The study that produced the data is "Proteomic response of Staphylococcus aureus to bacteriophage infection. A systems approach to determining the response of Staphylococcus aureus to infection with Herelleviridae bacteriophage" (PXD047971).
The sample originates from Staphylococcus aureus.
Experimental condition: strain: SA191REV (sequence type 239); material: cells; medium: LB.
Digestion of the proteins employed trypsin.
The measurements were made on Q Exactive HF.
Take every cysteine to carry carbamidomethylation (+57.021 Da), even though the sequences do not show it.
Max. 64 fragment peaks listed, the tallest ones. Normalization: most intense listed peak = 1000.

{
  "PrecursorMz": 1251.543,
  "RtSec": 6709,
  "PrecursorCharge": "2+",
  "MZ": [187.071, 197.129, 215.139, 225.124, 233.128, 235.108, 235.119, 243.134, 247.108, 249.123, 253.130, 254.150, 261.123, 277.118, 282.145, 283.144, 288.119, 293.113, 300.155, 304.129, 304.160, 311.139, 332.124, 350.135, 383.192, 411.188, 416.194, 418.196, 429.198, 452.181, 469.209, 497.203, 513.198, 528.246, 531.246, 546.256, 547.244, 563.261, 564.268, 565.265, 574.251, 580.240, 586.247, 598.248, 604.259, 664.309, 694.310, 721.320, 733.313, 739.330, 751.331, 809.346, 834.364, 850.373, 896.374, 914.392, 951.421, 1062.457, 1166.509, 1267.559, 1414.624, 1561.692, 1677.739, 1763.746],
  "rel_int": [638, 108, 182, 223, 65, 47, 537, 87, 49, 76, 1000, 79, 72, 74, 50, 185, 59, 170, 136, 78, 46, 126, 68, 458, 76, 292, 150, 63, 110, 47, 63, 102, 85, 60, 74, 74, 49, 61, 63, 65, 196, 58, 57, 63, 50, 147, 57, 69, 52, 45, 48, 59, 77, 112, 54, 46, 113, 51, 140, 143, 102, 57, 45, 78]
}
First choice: ELGEYFSDFFTSQTGETFYPH, 99%
Molecular formula: C117H152N24O38 | Calculated mass: 2501.0699 Da | Explained intensity: 79% | Cleavages seen: 14 of 20 | Protein's organism: Staphylococcus aureus
Fragment ions: 187.07: int GE, 215.14: a2, 225.12: b2-H2O, 233.13: int YP-CO, 235.11: int FS, 235.12: y2-H2O, 243.13: b2, 249.12: int FT, 253.13: y2, 261.12: int YP, 282.15: b3-H2O, 283.14: int YF-CO, 288.12: int TGE, 293.11: int EY, 300.16: b3, 311.14: int YF, 332.12: int GEY-H2O, 350.14: int GEY, 411.19: b4-H2O, 416.19: y3, 418.20: int TSQT, 429.20: b4, 497.20: int GEYF, 513.20: int YFSD, 563.26: y4, 574.25: b5-H2O, 664.31: y5, 721.32: b6-H2O, 739.33: b6, 850.37: y7, 951.42: y8, 1062.46: y9-NH3, 1166.51: y10, 1267.56: y11, 1414.62: y12, 1561.69: y13, 1763.75: y15